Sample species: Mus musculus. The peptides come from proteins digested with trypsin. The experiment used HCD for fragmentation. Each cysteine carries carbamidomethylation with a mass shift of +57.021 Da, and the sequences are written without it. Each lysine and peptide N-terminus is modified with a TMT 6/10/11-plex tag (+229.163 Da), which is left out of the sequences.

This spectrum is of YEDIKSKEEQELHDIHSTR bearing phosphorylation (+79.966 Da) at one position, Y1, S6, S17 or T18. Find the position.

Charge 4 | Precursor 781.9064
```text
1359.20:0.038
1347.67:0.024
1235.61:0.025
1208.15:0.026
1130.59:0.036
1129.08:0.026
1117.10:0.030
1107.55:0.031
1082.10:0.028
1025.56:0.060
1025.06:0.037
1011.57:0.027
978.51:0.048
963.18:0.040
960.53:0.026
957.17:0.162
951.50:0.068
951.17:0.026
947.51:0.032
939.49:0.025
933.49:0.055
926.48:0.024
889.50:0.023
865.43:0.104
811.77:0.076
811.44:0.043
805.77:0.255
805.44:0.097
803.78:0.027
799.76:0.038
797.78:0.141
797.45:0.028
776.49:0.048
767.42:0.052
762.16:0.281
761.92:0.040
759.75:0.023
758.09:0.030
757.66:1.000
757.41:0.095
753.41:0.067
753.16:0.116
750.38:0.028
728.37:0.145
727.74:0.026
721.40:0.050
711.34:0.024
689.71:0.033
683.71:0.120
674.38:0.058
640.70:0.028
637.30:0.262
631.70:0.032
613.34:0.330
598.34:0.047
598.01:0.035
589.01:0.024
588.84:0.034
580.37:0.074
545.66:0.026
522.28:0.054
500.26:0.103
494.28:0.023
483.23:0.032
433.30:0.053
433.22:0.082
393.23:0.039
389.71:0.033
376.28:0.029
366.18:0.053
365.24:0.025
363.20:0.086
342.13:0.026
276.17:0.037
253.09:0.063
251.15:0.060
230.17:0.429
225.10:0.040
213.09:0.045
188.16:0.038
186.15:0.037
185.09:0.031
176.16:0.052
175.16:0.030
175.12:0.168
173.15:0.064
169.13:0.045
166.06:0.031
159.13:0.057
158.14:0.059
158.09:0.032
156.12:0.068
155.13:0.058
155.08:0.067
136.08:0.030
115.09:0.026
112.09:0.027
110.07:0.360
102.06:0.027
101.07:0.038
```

When tested against b1 at 393.23, b2 at 522.28 and b3 at 637.30, the placement at S6 holds and the placement at Y1 does not. Checked against y5 at 613.34, y6 at 728.37 and y7 at 865.43: S6 fits, no fit for S17. Compatible with y5 at 613.34, y6 at 728.37 and y7 at 865.43: S6. Not compatible: T18. The site is S6: YEDIKS[+79.9663]KEEQELHDIHSTR.

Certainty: 99%
Fragment annotation: {"230.17": "cleaved tag", "110.07": "imm. H", "613.34": "y5", "637.30": "b3", "175.12": "y1", "728.37": "y6", "865.43": "y7", "500.26": "y4", "757.41": "precursor-H3PO4⁴⁺", "363.20": "y3", "433.22": "y7²⁺", "1025.56": "b11-H3PO4²⁺ isotope", "522.28": "b2", "366.18": "internal-LHD", "978.51": "y8", "393.23": "b1", "101.07": "imm. Q", "1025.06": "b11-H3PO4²⁺", "276.17": "y2", "1130.59": "b12²⁺", "588.84": "b6-H3PO4²⁺", "158.09": "y1-NH3", "483.23": "y4-NH3", "1107.55": "y9", "136.08": "imm. Y", "750.38": "b4", "1011.57": "internal-KS[+79.9663]KE", "102.06": "imm. E", "112.09": "imm. R-NH3", "960.53": "b10-H3PO4²⁺", "365.24": "a1", "1235.61": "y10", "711.34": "y6-NH3", "494.28": "a2"}